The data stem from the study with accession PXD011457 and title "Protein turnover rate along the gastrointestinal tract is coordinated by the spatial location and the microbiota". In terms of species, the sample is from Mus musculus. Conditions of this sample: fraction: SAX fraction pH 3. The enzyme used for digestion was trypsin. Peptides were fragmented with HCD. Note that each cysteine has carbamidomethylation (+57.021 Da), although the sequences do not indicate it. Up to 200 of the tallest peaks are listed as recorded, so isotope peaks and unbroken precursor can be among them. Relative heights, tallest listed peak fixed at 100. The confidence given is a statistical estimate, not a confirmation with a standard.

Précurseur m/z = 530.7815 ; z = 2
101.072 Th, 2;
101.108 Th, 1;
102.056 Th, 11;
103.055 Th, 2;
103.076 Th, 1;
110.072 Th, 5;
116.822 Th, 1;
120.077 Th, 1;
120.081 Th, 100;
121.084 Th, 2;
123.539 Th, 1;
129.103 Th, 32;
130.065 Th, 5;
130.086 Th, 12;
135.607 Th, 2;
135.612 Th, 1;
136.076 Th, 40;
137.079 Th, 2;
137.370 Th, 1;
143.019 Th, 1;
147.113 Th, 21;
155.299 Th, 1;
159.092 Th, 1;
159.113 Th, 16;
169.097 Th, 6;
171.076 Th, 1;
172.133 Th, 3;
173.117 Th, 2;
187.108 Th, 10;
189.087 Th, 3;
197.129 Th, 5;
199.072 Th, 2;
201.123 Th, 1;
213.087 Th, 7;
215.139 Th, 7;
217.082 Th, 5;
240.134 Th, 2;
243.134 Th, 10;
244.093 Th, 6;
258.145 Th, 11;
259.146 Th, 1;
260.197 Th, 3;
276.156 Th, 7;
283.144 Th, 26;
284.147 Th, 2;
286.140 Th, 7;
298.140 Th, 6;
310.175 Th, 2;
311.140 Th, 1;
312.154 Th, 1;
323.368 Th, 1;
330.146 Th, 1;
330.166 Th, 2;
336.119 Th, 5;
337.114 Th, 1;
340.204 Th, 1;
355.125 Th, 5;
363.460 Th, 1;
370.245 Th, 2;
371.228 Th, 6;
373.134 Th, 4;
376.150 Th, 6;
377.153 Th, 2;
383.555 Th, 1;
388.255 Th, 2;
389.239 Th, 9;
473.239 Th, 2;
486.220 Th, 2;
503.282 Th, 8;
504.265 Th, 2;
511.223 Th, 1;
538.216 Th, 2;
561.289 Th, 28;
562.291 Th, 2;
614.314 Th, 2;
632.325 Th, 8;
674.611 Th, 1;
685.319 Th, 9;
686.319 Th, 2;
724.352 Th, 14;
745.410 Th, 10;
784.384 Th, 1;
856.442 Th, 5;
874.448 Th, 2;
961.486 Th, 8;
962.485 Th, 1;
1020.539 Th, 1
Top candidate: VSEIEDQLK - very high, 99%
Molecular formula: C45H77N11O18
Monoisotopic mass: 1059.5448 Da
Intensity explained: 34%
Backbone bonds with an ion: 8 of 8
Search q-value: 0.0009
Observed mass: 1059.548 Da
Order not fixed by the main ion series: none
Identified fragments: y1 at 147.113; y2 at 260.197; y3 at 388.255; y4 at 503.282; y5 at 632.325; y6 at 745.410; y7 at 874.448; y8 at 961.486; b2 at 187.108; y1-H2O at 129.103; y1-NH3 at 130.086; y3-H2O at 370.245; y3-NH3 at 371.228; y5-H2O at 614.314; y7-H2O at 856.442; b2-H2O at 169.097; b3-H2O at 298.140; a2 at 159.113; internal SEI-H2O at 312.154; internal SEI at 330.166; internal EDQ-H2O at 355.125; internal EDQ at 373.134; internal IEDQ at 486.220; Imm-Q at 101.072; Imm-K at 101.108; Imm-E at 102.056; y8+i at 962.485